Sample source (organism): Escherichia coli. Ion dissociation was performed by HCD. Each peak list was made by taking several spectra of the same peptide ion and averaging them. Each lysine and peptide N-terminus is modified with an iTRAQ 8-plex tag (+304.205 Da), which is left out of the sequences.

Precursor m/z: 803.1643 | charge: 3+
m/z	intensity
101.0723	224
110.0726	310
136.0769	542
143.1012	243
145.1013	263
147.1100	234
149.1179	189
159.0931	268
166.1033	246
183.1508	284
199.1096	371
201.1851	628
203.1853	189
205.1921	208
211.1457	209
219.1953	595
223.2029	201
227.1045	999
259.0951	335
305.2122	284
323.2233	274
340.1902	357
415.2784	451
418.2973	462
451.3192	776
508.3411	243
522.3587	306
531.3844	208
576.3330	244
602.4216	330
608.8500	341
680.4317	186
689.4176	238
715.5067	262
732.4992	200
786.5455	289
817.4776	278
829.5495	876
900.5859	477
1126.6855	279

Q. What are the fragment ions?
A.
451.3192 y1
522.3587 y2
732.4992 y4
829.5495 y5
415.2784 y5^2+
418.2973 b1
531.3844 b2
602.4216 b3
715.5067 b4
786.5455 b5
900.5859 b6
1126.6855 b8
340.1902 internal-PEI
305.2122 whole tag

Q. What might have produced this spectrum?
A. ILALANPEPEILPPLAK
Assignment confidence: secure, 99%

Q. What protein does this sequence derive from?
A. NADP-dependent malic enzyme (maeB, P76558), residues 283 to 299.

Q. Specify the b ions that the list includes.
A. b1, b2, b3, b4, b5, b6 and b8.